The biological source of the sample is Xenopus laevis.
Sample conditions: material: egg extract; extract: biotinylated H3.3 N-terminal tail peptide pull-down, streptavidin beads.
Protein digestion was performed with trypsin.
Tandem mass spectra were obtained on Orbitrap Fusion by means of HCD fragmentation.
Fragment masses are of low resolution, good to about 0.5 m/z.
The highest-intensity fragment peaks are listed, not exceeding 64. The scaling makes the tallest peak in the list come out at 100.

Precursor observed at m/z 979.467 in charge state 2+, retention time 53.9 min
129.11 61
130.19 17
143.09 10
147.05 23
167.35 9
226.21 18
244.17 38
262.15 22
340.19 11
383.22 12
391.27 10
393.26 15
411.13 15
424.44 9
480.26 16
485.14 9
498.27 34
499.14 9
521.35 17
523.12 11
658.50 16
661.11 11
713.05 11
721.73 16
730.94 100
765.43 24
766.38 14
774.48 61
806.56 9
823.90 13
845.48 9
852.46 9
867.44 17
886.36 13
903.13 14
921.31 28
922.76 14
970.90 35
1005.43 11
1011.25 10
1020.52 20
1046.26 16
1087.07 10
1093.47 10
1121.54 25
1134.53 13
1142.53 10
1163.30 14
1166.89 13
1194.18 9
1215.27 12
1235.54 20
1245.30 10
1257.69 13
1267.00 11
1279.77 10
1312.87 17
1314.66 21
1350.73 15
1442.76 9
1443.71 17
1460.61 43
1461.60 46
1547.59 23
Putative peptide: (pyro)-QLSVSPQNTVGVRCDEDK - 99%
Mods: cyclisation to pyroglutamate on the N-terminus
Calculated mass: 1956.9211 Da
Intensity explained: 59%
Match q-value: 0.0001
Protein match: Zona pellucida sperm-binding protein 3 (XELAEV_18019354mg, A0A974HUC6)
Position in protein: 62-79
Taxon: Xenopus laevis
Stretches of unproven order: Q1-L2, P6-Q7, G11-D15
Fragment matches: 129.11 -> y1-18, 147.05 -> y1, 244.17 -> y2-18, 262.15 -> y2, 383.22 -> a4, 391.27 -> y3, 393.26 -> b4-18, 411.13 -> b4, 480.26 -> b5-18, 498.27 -> b5, 499.14 -> b5 13C, 730.94 -> y13^2, 765.43 -> y6 or y14-18^2, 774.48 -> y14^2, 823.90 -> y15^2, 867.44 -> y16^2, 921.31 -> y8, 970.90 -> p-18^2, 1020.52 -> y9, 1121.54 -> y10, 1235.54 -> y11, 1460.61 -> y13, 1461.60 -> y13 13C, 1547.59 -> y14